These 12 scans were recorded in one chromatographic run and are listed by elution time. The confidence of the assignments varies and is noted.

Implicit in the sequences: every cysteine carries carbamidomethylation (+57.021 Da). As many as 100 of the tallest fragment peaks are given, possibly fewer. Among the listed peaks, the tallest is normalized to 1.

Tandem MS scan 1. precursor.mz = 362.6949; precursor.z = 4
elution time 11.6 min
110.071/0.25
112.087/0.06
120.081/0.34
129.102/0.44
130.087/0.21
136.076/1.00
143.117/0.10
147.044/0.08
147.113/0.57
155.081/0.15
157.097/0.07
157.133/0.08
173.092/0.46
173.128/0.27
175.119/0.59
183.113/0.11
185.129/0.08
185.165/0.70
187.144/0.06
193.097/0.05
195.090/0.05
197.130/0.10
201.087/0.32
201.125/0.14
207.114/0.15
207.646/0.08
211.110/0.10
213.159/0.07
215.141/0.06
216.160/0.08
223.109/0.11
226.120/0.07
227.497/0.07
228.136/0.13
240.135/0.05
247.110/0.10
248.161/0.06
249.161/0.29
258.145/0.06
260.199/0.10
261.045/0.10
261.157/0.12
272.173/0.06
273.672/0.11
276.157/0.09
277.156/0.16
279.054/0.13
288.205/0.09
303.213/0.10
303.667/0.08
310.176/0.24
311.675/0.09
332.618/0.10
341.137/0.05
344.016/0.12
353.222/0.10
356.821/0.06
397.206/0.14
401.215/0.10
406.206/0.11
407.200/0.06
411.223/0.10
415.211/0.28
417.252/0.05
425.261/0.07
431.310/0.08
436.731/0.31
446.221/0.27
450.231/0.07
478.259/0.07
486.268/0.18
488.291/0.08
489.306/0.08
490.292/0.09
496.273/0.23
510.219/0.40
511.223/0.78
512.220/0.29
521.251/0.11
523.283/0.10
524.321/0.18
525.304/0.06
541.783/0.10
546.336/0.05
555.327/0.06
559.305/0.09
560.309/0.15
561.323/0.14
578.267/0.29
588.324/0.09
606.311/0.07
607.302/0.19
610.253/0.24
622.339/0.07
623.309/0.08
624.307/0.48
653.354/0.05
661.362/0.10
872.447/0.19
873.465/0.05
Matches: {"YLAEVAT(-18.01)GDDKKR": "80%", "YLAEVATGD(-18.01)DKKR": "10%"}
Positional isomers that this scan does not fully resolve.
Ion assignments (best match):
112.087,R-NH3 immonium
136.076,Y immonium
175.119,y1
207.646,y3-NH3(2+)
216.160,y3(2+)
240.135,y6(3+)
249.161,a2
273.672,y4(2+)
277.156,b2
303.213,y2
401.215,y7(2+)
431.310,y3
436.731,y8(2+)
486.268,y9(2+)
541.783,y10-H2O(2+)
546.336,y4
661.362,y5
872.447,y8

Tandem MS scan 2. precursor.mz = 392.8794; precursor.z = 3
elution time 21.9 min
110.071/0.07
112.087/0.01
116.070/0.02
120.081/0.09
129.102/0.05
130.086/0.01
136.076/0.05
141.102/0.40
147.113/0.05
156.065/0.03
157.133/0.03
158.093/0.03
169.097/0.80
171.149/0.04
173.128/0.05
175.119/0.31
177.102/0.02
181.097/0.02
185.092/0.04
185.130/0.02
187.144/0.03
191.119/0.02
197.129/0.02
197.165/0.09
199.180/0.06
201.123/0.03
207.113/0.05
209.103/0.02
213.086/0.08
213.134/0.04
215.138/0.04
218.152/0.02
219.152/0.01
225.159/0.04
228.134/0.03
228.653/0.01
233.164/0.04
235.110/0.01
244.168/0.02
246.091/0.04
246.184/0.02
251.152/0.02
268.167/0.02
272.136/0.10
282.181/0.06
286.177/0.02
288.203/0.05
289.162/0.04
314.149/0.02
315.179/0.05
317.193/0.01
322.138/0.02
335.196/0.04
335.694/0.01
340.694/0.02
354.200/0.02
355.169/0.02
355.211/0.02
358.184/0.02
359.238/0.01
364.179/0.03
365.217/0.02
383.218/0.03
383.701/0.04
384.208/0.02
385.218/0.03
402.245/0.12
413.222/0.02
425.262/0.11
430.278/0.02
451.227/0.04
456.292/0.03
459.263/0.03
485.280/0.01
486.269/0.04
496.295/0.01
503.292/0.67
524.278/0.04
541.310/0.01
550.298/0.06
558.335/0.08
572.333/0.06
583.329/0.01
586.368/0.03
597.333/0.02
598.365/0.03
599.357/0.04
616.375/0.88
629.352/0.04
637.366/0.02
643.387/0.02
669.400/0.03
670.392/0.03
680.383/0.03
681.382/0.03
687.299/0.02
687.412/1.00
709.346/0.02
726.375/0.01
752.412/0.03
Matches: {"(+26.02)-VVEPEEIHAK": "35%"}
Ion assignments:
110.071,H immonium
129.102,y1-H2O
130.086,y1-NH3
147.113,y1
197.165,a2
201.123,y2-NH3
218.152,y2
225.159,b2
354.200,b3
355.211,y3
597.333,y5
709.346,b6
726.375,y6

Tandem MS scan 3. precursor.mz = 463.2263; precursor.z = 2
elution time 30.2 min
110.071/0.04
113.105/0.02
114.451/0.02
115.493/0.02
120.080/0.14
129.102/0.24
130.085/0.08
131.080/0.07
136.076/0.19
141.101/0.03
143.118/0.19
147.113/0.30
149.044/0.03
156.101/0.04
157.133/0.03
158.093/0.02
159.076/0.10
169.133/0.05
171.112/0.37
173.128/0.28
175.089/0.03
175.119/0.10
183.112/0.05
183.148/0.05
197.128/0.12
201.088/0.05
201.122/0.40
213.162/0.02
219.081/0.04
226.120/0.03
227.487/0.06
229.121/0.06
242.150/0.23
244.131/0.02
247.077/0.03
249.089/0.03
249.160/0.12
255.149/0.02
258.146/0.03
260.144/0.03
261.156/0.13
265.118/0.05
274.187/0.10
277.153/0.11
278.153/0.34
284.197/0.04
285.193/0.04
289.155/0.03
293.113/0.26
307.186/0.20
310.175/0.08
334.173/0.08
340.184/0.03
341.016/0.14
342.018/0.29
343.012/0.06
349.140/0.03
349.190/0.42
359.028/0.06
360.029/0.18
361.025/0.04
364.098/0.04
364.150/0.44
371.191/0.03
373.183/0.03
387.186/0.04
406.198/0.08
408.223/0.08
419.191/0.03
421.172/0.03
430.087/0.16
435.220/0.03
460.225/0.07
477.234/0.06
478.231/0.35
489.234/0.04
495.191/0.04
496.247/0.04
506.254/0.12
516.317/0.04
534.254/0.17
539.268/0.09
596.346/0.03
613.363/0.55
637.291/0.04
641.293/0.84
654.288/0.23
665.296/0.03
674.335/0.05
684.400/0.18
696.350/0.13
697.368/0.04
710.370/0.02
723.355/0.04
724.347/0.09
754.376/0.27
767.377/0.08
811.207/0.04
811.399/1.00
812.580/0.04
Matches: {"ASLN(+0.98)MFNK": "90%"}
Chemical formula: C40H64N10O13S
Ion assignments:
120.080,F immonium
129.102,y1-H2O
130.085,y1-NH3
131.080,a2
147.113,y1
159.076,b2
244.131,y2-NH3
261.156,y2
387.186,b4
408.223,y3
419.191,y7-NH3(2+)
539.268,y4
654.288,y5
665.296,b6
767.377,y6

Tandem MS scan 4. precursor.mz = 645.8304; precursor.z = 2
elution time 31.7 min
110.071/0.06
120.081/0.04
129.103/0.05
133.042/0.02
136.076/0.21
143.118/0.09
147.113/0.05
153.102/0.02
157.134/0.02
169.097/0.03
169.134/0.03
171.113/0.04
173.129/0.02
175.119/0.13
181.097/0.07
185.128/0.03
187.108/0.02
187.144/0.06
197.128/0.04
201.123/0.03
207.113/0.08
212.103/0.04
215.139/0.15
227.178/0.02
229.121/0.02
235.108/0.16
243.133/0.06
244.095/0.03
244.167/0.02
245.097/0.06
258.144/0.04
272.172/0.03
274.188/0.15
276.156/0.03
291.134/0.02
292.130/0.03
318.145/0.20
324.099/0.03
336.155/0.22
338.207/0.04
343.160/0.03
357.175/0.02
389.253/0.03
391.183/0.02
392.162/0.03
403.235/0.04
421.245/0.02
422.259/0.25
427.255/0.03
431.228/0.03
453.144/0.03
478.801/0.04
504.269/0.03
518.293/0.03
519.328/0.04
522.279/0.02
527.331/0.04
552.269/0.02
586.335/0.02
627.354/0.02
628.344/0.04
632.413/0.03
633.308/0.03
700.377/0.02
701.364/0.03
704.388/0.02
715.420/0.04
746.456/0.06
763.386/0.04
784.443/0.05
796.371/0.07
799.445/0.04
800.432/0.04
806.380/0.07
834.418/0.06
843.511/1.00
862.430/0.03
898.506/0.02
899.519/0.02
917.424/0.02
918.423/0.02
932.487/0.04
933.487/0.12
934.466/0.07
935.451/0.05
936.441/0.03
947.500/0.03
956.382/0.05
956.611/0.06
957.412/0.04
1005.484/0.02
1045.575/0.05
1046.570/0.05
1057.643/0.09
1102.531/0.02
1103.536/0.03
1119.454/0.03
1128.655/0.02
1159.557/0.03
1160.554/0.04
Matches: {"PM(+15.99)FVVN(+0.98)TNVPR": "50%", "P(+15.99)MFVVN(+0.98)TNVPR": "25%"}
Positional isomers that this scan does not fully resolve.
Ion assignments (best match):
120.081,F immonium
175.119,y1
181.097,b2-CH4SO
245.097,b2
272.172,y2
392.162,b3
586.335,y5
701.364,y6
800.432,y7
806.380,b7
1046.570,y9

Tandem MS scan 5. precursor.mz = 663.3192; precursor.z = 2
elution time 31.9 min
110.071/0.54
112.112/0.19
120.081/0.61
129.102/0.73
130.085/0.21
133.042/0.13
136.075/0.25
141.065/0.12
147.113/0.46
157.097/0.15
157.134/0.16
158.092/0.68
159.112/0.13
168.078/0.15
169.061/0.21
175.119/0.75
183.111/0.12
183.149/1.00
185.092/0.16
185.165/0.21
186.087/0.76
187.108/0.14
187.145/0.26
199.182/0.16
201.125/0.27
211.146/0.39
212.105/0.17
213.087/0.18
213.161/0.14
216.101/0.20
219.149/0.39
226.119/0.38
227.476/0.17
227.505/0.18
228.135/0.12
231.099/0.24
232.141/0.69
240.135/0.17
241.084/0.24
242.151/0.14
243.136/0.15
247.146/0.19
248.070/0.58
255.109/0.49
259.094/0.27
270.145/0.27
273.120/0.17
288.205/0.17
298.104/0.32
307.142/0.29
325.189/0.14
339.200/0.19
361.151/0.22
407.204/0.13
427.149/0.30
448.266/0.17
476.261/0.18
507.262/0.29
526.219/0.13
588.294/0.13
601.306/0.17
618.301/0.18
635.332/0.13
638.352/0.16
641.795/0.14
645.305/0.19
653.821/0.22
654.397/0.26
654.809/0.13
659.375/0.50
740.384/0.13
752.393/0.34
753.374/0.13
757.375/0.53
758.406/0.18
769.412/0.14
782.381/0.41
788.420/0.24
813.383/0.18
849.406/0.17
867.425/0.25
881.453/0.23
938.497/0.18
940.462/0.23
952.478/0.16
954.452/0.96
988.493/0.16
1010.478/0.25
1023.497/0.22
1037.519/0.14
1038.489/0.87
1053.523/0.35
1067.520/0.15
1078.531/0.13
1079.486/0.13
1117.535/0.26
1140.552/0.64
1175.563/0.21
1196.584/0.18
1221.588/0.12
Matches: {"QGEEVFQSLCK at M+1": "99%"}
Chemical formula: C56H89N15O20S
Ion assignments:
120.081,F immonium
129.102,y1-H2O
130.085,y1-NH3
133.042,C(cam) immonium
147.113,y1
158.092,a2
168.078,b2-H2O
169.061,b2-NH3
186.087,b2
298.104,b3-NH3
307.142,y2
361.151,int. SLC
427.149,b4-NH3
507.262,y4
526.219,b5-NH3
618.301,y5-NH3
653.821,precursor-H2O(2+)
782.381,y6
881.453,y7
1010.478,y8
1196.584,y10

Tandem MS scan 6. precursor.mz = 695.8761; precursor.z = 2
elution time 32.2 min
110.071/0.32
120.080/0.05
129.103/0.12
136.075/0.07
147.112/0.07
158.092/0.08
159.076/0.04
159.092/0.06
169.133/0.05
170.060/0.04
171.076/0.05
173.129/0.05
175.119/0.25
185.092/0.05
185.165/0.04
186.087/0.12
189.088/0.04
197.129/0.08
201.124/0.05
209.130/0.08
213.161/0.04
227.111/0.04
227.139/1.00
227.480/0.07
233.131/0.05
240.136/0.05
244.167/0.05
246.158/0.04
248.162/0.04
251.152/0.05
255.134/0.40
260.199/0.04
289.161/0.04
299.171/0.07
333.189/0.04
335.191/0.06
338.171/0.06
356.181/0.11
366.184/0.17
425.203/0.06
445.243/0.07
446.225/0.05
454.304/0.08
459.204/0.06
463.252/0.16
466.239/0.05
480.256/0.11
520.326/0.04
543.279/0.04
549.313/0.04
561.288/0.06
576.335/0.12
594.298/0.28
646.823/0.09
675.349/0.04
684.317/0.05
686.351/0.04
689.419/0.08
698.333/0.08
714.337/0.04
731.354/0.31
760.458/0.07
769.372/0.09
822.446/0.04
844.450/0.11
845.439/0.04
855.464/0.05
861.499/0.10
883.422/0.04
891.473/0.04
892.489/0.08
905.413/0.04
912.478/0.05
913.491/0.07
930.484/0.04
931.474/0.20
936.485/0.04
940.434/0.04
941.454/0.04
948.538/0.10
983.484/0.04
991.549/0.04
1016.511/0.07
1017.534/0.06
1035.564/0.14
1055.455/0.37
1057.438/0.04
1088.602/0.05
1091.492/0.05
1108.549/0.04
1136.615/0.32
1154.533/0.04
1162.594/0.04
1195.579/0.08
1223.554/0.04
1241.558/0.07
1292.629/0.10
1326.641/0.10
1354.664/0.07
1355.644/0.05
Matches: {"(+26.02)-EVTSSTALIQTSK": "85%"}
Ion assignments:
129.103,y1-H2O
147.112,y1
227.139,a2
255.134,b2
335.191,y3
338.171,b3-H2O
356.181,b3
425.203,b4-H2O
445.243,y4-H2O
446.225,y4-NH3
463.252,y4
576.335,y5
684.317,b7-H2O
689.419,y6
760.458,y7
861.499,y8
948.538,y9
1035.564,y10
1136.615,y11

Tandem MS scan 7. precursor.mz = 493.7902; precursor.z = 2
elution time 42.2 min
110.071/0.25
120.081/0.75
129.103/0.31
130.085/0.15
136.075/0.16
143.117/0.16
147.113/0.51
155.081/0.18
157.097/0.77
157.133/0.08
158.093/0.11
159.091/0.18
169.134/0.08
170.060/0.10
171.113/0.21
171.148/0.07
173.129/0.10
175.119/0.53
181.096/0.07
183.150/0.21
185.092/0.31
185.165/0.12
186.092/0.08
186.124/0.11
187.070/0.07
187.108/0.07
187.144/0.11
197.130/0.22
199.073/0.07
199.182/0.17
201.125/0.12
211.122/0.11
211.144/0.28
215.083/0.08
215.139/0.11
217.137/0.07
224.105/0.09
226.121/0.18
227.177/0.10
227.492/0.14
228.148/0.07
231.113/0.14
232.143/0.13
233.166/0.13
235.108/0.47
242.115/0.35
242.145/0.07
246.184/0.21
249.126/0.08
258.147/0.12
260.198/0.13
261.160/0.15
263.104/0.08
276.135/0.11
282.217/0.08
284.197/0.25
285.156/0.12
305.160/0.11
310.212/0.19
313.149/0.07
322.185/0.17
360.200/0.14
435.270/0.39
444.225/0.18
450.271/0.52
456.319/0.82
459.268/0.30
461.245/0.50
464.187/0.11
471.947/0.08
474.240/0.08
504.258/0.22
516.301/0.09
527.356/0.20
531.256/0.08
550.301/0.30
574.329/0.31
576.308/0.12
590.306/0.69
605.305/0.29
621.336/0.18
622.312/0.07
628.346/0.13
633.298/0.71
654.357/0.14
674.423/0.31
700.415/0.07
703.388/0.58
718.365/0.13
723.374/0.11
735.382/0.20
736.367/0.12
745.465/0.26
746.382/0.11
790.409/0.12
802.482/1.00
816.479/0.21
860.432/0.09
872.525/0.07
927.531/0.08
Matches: {"SPGAFAPLVK": "99%"}
Chemical formula: C47H75N11O12
Ion assignments:
120.081,F immonium
129.103,y1-H2O
130.085,y1-NH3
147.113,y1
157.097,a2
185.092,b2
224.105,b3-H2O
226.121,int. PGA
242.115,b3
246.184,y2
276.135,int. GAF
285.156,a4
310.212,int. PLV
313.149,b4
444.225,int. PGAFA
450.271,y9(2+)
456.319,y4
527.356,y5
531.256,b6
674.423,y6
745.465,y7
802.482,y8

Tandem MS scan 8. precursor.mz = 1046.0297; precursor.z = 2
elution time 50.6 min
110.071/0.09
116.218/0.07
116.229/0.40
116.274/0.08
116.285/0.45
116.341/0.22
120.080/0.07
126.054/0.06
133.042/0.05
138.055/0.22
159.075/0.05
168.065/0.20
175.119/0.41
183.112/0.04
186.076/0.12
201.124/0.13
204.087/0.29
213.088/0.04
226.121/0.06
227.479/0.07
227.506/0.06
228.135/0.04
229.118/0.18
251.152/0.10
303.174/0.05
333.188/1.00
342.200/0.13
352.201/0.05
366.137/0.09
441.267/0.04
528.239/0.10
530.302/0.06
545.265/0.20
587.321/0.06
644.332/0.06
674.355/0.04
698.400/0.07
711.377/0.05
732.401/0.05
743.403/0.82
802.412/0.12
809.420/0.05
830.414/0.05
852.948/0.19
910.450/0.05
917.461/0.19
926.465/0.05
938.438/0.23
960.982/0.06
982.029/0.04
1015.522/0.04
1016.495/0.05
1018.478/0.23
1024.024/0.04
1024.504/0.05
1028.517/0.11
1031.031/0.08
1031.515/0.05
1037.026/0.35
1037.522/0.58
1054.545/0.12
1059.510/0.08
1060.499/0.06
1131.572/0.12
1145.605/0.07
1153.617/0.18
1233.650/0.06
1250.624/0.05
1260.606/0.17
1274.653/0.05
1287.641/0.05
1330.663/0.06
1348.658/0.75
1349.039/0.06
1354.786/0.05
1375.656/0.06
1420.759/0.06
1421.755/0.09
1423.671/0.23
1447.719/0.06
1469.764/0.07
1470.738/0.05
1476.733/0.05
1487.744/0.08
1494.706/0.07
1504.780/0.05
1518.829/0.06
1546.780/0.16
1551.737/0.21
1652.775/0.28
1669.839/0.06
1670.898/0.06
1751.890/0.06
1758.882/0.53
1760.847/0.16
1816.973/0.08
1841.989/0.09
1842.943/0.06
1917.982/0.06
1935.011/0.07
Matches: {"VASESISLEVPVDVVPDSAR plus a sodium ion in place of a proton (+21.982 Da), site not determined": "90%"}
Ion assignments:
159.075,int. AS
175.119,y1
183.112,int. SI-H2O
201.124,int. SI
213.088,int. PD
333.188,y3
528.239,y5-NH3
545.265,y5
644.332,y6
743.403,y7
809.420,y15(2+)
852.948,y16(2+)
910.450,a9
917.461,y17(2+)
938.438,b9
960.982,y18(2+)
1037.026,precursor-H2O(2+)
1037.522,b10
1054.545,y10
1153.617,y11
1233.650,b12
1287.641,y12-NH3
1330.663,b13-H2O
1348.658,b13
1447.719,b14
1487.744,y14-NH3
1504.780,y14
1546.780,b15
1758.882,b17

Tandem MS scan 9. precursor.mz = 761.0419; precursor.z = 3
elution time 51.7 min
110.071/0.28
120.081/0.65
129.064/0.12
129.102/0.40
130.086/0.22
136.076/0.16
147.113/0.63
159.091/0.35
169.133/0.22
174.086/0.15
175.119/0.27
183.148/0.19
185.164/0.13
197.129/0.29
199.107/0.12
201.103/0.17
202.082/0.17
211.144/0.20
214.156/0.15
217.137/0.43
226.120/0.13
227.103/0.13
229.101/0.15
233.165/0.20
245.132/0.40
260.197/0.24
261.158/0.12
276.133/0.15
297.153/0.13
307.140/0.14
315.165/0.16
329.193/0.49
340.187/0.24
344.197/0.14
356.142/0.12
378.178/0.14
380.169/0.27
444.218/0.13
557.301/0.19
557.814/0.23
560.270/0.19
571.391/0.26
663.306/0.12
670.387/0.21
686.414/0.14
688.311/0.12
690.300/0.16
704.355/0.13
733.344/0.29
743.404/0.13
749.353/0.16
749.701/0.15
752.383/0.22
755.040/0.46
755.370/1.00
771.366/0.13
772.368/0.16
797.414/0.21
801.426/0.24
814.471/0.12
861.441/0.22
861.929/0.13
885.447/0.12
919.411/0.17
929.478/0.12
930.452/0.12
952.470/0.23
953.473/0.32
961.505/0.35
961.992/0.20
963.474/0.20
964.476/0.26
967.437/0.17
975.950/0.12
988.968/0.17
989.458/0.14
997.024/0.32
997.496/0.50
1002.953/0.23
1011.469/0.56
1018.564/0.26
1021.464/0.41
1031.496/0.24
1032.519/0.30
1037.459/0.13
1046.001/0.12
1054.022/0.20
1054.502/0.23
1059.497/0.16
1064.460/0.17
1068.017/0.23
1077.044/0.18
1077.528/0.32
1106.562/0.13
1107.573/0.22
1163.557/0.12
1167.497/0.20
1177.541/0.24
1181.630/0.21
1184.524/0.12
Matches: {"QCASLQSAIADAEQRGELALK with a sodium ion in place of a proton (+21.982 Da) (unlocalised)": "90%"}
Ion assignments:
129.102,y1-H2O
130.086,y1-NH3
147.113,y1
260.197,y2
557.814,y10(2+)
688.311,b6
755.040,precursor-H2O(3+)
755.370,precursor-NH3(3+)
797.414,y15(2+)
861.441,y16(2+)
919.411,b17(2+)
961.505,y18(2+)
967.437,b18-NH3(2+)
975.950,b18(2+)
997.024,y19(2+)
1002.953,b19-NH3(2+)
1011.469,b19(2+)
1059.497,b20-NH3(2+)
1068.017,b20(2+)
1077.044,y20(2+)
1167.497,b11

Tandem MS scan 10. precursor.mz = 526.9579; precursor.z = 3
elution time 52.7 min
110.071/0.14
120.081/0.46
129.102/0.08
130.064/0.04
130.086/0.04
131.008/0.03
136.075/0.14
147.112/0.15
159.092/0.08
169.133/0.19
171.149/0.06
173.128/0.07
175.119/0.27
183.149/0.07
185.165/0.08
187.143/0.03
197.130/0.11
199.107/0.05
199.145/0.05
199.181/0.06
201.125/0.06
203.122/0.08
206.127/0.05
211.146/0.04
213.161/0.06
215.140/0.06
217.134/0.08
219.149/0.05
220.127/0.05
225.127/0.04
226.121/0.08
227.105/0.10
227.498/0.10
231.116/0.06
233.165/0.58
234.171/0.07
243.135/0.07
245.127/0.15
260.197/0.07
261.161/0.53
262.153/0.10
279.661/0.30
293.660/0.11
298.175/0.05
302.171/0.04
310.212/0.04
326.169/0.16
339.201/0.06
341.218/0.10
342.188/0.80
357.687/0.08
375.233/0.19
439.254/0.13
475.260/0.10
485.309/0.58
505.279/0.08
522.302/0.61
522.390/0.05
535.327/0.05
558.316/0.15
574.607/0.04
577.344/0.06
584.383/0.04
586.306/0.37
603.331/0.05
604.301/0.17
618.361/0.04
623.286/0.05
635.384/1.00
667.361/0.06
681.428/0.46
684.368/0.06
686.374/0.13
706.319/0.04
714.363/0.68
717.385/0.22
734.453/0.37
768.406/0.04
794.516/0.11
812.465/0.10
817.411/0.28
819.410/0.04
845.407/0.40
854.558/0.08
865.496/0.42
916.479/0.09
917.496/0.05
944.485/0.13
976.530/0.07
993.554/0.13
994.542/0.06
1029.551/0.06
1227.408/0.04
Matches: {"RGQPFQMVLFLSR": "99%"}
Chemical formula: C72H115N21O17S
Ion assignments:
120.081,F immonium
173.128,int. LS-CO
175.119,y1
185.165,int. VL-CO
201.125,int. LS
203.122,int. MV-CO
213.161,int. VL
220.127,b4(2+)
231.116,int. MV
233.165,int. LF-CO
245.127,y2-NH3
261.161,int. LF
262.153,y2
293.660,b5(2+)
342.188,b3
357.687,b6(2+)
375.233,y3
505.279,y4-NH3
522.302,y4
558.316,a5
586.306,b5
618.361,y5-NH3
635.384,y5
686.374,a6
714.363,b6
734.453,y6
817.411,a7
845.407,b7
865.496,y7
916.479,a8
944.485,b8
976.530,y8-NH3
993.554,y8

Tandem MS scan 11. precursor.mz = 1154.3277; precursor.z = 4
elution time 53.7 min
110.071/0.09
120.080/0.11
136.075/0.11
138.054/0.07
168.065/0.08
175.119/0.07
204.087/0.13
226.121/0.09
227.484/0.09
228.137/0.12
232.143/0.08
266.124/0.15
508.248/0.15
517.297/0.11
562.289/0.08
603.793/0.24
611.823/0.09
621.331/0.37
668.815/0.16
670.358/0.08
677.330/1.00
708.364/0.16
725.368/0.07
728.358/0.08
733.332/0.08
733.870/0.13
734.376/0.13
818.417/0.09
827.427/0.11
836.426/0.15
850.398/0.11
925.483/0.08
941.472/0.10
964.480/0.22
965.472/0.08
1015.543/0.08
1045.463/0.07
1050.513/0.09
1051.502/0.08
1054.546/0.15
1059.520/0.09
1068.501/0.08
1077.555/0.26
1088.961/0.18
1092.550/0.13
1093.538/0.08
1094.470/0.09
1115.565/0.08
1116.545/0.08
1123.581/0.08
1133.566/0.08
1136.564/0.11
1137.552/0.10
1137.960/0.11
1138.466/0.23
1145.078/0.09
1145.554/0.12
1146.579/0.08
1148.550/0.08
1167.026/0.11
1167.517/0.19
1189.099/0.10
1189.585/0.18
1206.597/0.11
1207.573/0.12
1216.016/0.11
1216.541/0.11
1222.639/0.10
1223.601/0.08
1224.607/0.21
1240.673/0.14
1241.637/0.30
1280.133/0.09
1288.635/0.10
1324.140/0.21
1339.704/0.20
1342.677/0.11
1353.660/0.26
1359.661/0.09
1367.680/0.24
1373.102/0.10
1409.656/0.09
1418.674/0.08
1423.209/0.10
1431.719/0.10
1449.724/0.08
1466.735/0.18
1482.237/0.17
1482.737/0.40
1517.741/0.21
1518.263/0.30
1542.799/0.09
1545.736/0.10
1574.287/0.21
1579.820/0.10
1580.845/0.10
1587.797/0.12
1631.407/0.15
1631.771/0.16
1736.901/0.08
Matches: {"HQELLSQQQNFILATQSAQAFLDQHGHSLTPEEQQLLQEK at M+1": "99%"}
Chemical formula: C201H314N58O67
Ion assignments:
110.071,H immonium
120.080,F immonium
266.124,b2
508.248,b4
517.297,y4
603.793,b10(2+)
621.331,b5
668.815,b11-NH3(2+)
677.330,b11(2+)
708.364,b6
725.368,b12-NH3(2+)
733.870,b12(2+)
734.376,b12(2+) iso1
818.417,b7-H2O
836.426,b7
964.480,b8
1015.543,y8
1050.513,y18-NH3(2+)
1092.550,b9
1115.565,y19(2+)
1136.564,y30(3+)
1189.099,y20(2+)
1206.597,b10
1224.607,y21(2+)
1241.637,y10
1280.133,y22-NH3(2+)
1288.635,y22(2+)
1324.140,y23(2+)
1342.677,y11
1353.660,b11
1367.680,y24(2+)
1423.209,y25-NH3(2+)
1431.719,y25(2+)
1449.724,b12-NH3
1466.735,b12
1482.237,y26(2+)
1482.737,y26(2+) iso1
1517.741,y27(2+)
1542.799,y13
1574.287,y28(2+)
1579.820,b13
1736.901,y15

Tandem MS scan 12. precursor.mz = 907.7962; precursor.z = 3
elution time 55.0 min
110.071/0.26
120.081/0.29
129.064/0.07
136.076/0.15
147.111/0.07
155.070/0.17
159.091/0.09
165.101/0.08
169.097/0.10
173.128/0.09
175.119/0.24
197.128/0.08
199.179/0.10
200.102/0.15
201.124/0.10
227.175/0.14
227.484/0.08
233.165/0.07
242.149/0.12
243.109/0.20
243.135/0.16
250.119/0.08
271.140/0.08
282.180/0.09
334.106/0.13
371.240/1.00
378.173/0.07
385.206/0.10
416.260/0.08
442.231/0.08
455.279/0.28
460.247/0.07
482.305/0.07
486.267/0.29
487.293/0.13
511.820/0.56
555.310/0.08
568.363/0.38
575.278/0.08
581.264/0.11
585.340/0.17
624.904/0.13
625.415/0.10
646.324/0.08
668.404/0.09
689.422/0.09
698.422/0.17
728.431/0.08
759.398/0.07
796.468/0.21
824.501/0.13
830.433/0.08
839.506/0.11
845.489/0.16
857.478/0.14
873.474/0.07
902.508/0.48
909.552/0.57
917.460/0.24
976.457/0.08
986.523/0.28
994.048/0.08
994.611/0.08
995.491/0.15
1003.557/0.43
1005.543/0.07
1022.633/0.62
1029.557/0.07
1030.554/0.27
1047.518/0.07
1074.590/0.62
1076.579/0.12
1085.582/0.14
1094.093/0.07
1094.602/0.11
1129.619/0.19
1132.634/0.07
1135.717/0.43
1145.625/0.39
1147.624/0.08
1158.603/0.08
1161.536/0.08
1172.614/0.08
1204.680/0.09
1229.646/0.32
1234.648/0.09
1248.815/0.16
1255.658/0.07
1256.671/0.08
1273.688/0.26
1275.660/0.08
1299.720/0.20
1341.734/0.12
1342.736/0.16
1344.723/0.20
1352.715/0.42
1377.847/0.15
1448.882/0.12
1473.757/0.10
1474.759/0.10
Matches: {"AGNYEEALQLYQHAVQ(+0.98)YFLHVVK": "45%"}
Ion assignments:
110.071,H immonium
120.081,F immonium
129.064,b2
136.076,Y immonium
147.111,y1
173.128,y3(2+)
243.109,b3
482.305,y4
873.474,y14(2+)
994.048,y16(2+)
1029.557,y17(2+)
1085.582,y18-NH3(2+)
1094.093,y18(2+)
1094.602,y18(2+) iso1
1158.603,y19(2+)
1204.680,y10
1341.734,y11
1342.736,y11 iso1

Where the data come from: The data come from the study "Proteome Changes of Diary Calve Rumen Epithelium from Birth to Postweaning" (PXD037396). Origin (species): Bos taurus. Sample conditions: strain: Holstein; material: rumen epithelium. The protease here was trypsin. Tandem mass spectra were obtained on Q Exactive HF by means of HCD fragmentation.